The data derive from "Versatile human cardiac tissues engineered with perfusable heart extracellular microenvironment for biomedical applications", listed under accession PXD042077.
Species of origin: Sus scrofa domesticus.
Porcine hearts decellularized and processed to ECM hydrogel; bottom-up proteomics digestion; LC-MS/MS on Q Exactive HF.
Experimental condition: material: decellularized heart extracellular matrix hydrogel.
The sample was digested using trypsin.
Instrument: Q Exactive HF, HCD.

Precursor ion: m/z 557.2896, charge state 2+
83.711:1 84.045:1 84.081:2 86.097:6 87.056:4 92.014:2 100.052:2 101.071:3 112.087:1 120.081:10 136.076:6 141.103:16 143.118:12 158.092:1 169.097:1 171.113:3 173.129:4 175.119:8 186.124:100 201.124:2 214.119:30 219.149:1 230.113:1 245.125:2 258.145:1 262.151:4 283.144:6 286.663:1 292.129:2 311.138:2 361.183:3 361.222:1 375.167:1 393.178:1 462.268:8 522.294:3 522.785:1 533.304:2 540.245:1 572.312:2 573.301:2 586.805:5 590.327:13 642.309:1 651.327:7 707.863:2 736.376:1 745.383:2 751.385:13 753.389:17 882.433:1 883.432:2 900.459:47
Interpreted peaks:
m/z 186.12: a2
m/z 900.46: y7
m/z 214.12: b2
m/z 753.39: y6
m/z 590.33: y5
m/z 120.08: immonium F
m/z 175.12: y1
m/z 462.27: y4
m/z 283.14: internal-FY-CO
m/z 136.08: immonium Y
m/z 173.13: internal-TV-CO
m/z 262.15: y2
m/z 87.06: a1
m/z 101.07: immonium Q
m/z 245.13: y2-NH3
m/z 572.31: y5-H2O
m/z 201.12: internal-TV
m/z 883.43: y7-NH3
m/z 292.13: internal-YQ
m/z 311.14: internal-FY
m/z 573.30: y5-NH3
m/z 112.09: immonium R-NH3
m/z 84.05: immonium Q-NH3
m/z 286.66: y5-H2O++
m/z 361.22: y3
m/z 393.18: internal-YQT
m/z 375.17: internal-YQT-H2O
m/z 158.09: y1-NH3
m/z 230.11: internal-QT
m/z 540.25: internal-FYQT
Proposed sequence: [Carbamidomethyl]-GVFYQTVSR
Confidence: more likely than not, 70%
Neutral mass: 1112.565 Da